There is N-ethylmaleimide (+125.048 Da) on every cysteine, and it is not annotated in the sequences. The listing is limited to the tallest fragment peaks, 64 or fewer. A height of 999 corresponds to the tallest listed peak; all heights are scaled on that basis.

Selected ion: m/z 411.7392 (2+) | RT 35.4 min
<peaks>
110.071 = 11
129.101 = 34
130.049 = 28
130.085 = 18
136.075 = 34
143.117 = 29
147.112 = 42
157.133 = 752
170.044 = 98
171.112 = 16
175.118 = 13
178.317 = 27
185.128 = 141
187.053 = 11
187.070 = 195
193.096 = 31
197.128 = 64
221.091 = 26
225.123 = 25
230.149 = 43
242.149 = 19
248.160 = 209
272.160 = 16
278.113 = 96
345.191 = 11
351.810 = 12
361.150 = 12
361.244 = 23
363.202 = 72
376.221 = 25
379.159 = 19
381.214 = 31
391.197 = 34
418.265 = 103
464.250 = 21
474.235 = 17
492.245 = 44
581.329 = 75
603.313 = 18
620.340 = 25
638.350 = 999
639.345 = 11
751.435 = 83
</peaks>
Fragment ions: 147.112 is y1 | 248.160 is y2 | 361.244 is y3 | 418.265 is y4 | 581.329 is y5 | 638.350 is y6 | 751.435 is y7 | 376.221 is y7^2 | 185.128 is b2 | 242.149 is b3 | 129.101 is y1-H2O | 130.085 is y1-NH3 | 230.149 is y2-H2O | 620.340 is y6-H2O | 157.133 is a2 | 143.117 is int. LG-CO | 171.112 is int. LG | 193.096 is int. GY-CO | 221.091 is int. GY | 272.160 is int. GIT | 278.113 is int. GYG | 391.197 is int. LGYG | 136.075 is Y immonium
Peptide call: ALGYGITK
Chance of being right: 0.99
Modified residues: none | Chemical formula: C38H63N9O11 | Monoisotopic mass: 821.4647 Da | Error: -1.0 ppm | Explained intensity: 80% | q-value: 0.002 | Precursor neutral mass: 821.464 Da | Cleavage: one end was not made by the enzyme

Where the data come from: Species in the dataset: Yarrowia lipolytica and Rhodotorula toruloides. Conditions of this sample: strain: IFO0880; material: cells; method: label-free data-dependent acquisition, Orbitrap Fusion Lumos. Digestion of the proteins employed trypsin. Fragmentation used: HCD.